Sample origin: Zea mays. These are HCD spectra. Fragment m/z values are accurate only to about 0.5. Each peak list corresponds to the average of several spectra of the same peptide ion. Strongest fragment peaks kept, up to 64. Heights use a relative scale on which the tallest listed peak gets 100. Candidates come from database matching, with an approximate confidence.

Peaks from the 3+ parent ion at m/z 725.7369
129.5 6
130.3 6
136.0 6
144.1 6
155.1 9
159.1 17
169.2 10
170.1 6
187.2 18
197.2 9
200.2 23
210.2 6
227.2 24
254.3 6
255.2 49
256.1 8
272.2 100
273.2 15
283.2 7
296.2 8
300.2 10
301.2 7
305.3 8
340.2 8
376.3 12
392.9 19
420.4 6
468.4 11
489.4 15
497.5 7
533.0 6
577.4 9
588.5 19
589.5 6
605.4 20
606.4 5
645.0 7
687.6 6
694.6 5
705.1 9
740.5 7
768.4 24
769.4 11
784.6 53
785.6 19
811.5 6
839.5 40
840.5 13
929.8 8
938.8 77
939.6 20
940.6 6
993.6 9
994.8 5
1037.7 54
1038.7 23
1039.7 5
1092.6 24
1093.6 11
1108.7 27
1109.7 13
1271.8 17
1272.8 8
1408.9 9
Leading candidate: WIPELQHYAPGVPVVLAGTK (confidence 0.99)
Mods: none
Molecular formula: C104H159N25O26
Calculated monoisotopic mass: 2174.1888 Da
Intensity explained: 53%
Peaks accounted for:
129.5 6 n/a
130.3 6 n/a
136.0 6 imm Y
144.1 6 n/a
155.1 9 n/a
159.1 17 imm W
169.2 10 n/a
170.1 6 n/a
187.2 18 n/a
197.2 9 n/a
200.2 23 n/a
210.2 6 n/a
227.2 24 n/a
254.3 6 n/a
255.2 49 n/a
256.1 8 n/a
272.2 100 a2
273.2 15 n/a
283.2 7 b2-NH3
296.2 8 n/a
300.2 10 b2
301.2 7 n/a
305.3 8 y3
340.2 8 n/a
376.3 12 y4
392.9 19 y8^2
420.4 6 n/a
468.4 11 n/a
489.4 15 y5
497.5 7 n/a
533.0 6 n/a
577.4 9 n/a
588.5 19 y6
589.5 6 y6 M+1
605.4 20 n/a
606.4 5 n/a
645.0 7 n/a
687.6 6 y7
694.6 5 n/a
705.1 9 y14^2
740.5 7 n/a
768.4 24 n/a
769.4 11 n/a
784.6 53 y8
785.6 19 y8 M+1
811.5 6 n/a
839.5 40 n/a
840.5 13 n/a
929.8 8 y18-H2O^2
938.8 77 y18^2
939.6 20 n/a
940.6 6 n/a
993.6 9 n/a
994.8 5 n/a
1037.7 54 y11
1038.7 23 y11 M+1
1039.7 5 n/a
1092.6 24 n/a
1093.6 11 n/a
1108.7 27 y12
1109.7 13 y12 M+1
1271.8 17 y13
1272.8 8 y13 M+1
1408.9 9 y14